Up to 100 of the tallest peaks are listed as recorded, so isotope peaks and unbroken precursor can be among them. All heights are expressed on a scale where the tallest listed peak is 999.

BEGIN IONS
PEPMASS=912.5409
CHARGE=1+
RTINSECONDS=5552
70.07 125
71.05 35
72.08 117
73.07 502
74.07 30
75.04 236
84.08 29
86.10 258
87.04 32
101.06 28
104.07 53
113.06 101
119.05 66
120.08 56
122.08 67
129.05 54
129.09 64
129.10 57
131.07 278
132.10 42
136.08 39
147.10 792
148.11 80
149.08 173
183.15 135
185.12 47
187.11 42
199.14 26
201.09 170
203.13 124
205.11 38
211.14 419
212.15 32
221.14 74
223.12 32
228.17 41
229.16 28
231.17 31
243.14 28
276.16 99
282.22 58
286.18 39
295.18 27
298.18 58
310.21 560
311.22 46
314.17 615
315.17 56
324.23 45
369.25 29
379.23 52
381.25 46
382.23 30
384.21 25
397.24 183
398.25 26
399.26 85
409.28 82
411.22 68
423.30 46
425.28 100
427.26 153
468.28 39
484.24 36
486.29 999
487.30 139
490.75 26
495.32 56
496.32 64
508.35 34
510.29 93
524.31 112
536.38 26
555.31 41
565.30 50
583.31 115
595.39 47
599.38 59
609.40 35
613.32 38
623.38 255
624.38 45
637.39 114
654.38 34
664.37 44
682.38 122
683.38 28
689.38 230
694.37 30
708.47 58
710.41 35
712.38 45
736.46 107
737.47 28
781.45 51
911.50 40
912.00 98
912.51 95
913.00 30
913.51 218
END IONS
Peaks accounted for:
y5: 486.29
b3: 314.17
PLV internal: 310.21
imm L/I: 86.10
PLVS internal: 397.24
b2: 201.09
b4: 427.26
y5 isotope: 487.30
imm P: 70.07
imm V: 72.08
b6: 637.39
b5: 524.31
b7: 736.46
y3: 276.16
a4: 399.26
y6: 599.38
a7: 708.47
b3 isotope: 315.17
PLV internal isotope: 311.22
LPLV internal: 423.30
LLP internal: 324.23
a3: 286.18
y5-H2O: 468.28
a6: 609.40
b7 isotope: 737.47
PLVS internal isotope: 398.25
Peptide matches:
* AELLPLVSA 0.99
Monoisotopic mass: 911.5328 Da | Backbone bonds with an ion: 6 of 8 | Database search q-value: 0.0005 | Measured neutral mass: 911.534 Da

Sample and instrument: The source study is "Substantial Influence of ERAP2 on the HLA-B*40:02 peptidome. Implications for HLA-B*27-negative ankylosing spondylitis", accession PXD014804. Taxon: Homo sapiens. The sample: strain: HMy2.C1R transfected with HLA-B*40:02; material: B lymphoblastoid cells; extract: HLA class I-bound peptides (W6/32 immunoaffinity, acid elution). Enzyme field: none; sample not digested. Fragment spectra were generated by HCD and measured on Q Exactive.